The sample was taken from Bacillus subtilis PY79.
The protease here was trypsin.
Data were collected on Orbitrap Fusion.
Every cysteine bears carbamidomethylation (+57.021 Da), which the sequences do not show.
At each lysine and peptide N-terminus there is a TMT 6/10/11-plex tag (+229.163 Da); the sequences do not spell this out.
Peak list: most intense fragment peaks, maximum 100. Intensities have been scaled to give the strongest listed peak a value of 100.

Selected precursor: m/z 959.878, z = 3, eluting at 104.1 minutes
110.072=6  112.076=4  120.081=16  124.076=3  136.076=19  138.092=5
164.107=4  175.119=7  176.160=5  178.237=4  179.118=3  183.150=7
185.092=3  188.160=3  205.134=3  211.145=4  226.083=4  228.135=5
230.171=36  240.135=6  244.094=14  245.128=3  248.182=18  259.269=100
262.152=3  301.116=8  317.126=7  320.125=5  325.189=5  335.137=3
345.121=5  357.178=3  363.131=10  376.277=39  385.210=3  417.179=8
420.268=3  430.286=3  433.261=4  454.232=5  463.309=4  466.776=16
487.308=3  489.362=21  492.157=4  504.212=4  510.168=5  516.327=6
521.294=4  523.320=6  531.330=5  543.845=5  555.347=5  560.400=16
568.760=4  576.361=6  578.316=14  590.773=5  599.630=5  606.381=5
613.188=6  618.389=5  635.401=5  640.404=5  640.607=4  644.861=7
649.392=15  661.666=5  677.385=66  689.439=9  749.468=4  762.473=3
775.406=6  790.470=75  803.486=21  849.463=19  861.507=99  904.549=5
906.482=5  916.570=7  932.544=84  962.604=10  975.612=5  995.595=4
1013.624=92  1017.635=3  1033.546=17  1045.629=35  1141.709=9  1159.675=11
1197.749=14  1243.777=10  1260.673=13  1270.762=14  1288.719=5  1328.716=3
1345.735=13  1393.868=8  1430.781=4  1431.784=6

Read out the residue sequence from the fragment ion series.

The precursor m/z of 959.878 at charge 3+ translates to a neutral mass of 2876.612 Da.

With water plus a proton (19.018) as the starting point, the y ladder from the C-terminus reads:
y1 376.277: +357.259 = K(+229.16)
y2 489.362: +113.085 = L/I
y3 560.400: +71.038 = A
y4 689.439: +129.039 = E
y5 803.486: +114.047 = N
y6 916.570: +113.084 = L/I
y7 1013.624: +97.054 = P
y? 1270.762: +257.138 = a gap (could be R + T, in either order)
Delta (MH+ - last y): 1606.86 = residues left unassigned

From a start of one proton (1.007), the b ions read from the N-terminal end:
b? 521.294: +520.287 = a gap (could be Q + Y, after taking off the terminal +229.16, in either order)
b? 578.316: +57.022 = G
b? 677.385: +99.069 = V
b? 790.470: +113.085 = L/I
b? 861.507: +71.037 = A
b? 932.544: +71.037 = A
b? 1045.629: +113.085 = L/I
b? 1159.675: +114.046 = N
b? 1288.719: +129.044 = E
b? 1345.735: +57.016 = G

From b 1345.735, y 1270.762 and the neutral mass: 262.13 = a gap (could be V + Y, in either order)

So far the sequence reads [520.287 Da]GVLAALNEG[262.13 Da][257.138 Da]PLNEALK, with masses in place of the unread parts. Any L could be I.

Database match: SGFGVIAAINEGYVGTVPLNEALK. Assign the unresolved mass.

520.287 Da is (tmt)-SGF, whose residues add up to 520.285.
262.13 Da is YV, whose residues add up to 262.132.
257.138 Da is GTV, whose residues add up to 257.138.
Its calculated mass is 2876.605 Da, and the precursor gives 2876.612.

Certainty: 0.99
Fragment ions: 376.28 y1+, 489.36 y2+, 560.40 y3+, 689.44 y4+, 803.49 y5+, 916.57 y6+, 1013.62 y7+, 1270.76 y10+, 521.29 b3+, 578.32 b4+, 677.39 b5+, 790.47 b6+, 861.51 b7+, 932.54 b8+, 1045.63 b9+, 1159.68 b10+, 1288.72 b11+, 1345.74 b12+, 1328.72 b12-NH3+, 649.39 a5+, 762.47 a6+, 904.55 a8+, 1017.64 a9+, 183.15 PL-CO internal, 211.15 PL internal, 226.08 NE-H2O internal, 228.14 IN internal, 244.09 NE internal, 301.12 NEG internal, 325.19 PLN internal, 357.18 INE internal, 454.23 PLNE internal, 120.08 F immonium, 136.08 Y immonium, 230.17 tag ion